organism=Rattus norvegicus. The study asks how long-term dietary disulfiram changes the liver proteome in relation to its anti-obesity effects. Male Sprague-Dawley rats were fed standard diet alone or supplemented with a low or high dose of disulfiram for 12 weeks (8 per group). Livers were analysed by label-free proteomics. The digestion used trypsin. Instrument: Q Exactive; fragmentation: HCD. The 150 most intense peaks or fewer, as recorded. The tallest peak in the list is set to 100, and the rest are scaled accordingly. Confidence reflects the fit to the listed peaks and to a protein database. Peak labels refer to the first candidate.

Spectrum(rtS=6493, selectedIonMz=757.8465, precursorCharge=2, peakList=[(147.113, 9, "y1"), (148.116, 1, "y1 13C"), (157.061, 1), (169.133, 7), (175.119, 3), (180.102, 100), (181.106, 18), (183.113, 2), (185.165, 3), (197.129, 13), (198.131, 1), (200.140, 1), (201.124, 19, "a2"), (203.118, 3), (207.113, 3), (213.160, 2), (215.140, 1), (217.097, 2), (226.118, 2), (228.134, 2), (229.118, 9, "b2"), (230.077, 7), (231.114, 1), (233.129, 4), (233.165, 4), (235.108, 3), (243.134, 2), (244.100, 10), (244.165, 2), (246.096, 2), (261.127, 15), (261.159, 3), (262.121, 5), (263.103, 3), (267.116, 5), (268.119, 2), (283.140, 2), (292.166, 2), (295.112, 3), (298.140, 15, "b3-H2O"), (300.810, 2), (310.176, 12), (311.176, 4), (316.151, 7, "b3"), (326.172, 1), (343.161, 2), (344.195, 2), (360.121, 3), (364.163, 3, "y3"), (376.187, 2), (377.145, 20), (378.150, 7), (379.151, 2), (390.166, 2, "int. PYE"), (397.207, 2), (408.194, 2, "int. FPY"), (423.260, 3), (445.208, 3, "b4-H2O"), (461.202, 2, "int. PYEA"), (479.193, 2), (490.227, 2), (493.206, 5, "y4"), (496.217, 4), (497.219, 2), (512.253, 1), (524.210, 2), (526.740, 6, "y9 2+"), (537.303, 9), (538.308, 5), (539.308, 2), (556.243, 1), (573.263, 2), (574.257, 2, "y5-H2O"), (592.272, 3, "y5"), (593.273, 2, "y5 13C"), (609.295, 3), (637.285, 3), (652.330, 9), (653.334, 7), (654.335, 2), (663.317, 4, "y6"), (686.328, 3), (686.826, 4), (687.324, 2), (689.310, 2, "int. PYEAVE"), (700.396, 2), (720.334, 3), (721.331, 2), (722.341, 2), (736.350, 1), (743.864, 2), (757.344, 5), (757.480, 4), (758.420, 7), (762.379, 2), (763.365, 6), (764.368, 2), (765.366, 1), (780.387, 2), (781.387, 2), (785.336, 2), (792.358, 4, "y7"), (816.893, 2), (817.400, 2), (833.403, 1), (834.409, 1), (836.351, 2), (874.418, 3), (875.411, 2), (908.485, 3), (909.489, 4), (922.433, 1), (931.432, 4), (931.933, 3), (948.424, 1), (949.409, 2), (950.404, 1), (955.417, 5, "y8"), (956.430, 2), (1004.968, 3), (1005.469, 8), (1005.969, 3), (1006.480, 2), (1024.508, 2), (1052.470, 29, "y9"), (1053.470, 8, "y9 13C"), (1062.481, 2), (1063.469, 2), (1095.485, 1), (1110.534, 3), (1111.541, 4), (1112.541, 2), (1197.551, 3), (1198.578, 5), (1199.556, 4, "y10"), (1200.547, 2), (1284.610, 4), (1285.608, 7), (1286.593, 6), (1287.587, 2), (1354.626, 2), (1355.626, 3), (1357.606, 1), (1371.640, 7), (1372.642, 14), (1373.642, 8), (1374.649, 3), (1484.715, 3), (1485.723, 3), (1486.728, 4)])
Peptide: DLSFPYEAVEGC(cam)K, very high, 99%
Chemical formula: C67H99N15O23S; Intensity explained: 21%; Bonds covered: 10 of 12; Protein: A-kinase anchor protein 1, mitochondrial (Akap1, O88884); Location: 149-161; Organism: Rattus norvegicus; Neutral mass: 1513.678 Da